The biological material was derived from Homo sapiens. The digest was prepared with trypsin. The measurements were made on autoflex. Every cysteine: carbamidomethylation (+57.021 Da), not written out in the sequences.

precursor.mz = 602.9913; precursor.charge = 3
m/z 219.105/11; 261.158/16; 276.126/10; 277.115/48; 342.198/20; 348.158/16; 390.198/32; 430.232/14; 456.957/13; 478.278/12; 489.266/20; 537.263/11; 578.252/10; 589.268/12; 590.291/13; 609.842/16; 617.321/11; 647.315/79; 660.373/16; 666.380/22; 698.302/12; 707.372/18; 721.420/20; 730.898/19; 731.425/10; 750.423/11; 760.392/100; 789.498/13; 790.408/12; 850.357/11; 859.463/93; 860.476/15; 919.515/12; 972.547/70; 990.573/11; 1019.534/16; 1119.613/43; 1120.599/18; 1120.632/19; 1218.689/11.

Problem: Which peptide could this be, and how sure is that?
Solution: GAAFELVFIVLAEHYK
Est. probability: 0.99

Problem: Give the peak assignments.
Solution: y5 = 647.315 | y6 = 760.392 | y7 = 859.463 | y7^2 = 430.232 | y8 = 972.547 | y9 = 1119.613 | y10 = 1218.689 | y10^2 = 609.842 | y11^2 = 666.380 | y12^2 = 730.898 | FI internal = 261.158 | FE internal = 277.115 | ELV internal = 342.198 | FEL internal = 390.198 | FELV internal = 489.266

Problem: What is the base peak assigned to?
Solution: m/z 760.392 corresponds to y6, i.e. the last 6 residues (LAEHYK), charge 1+.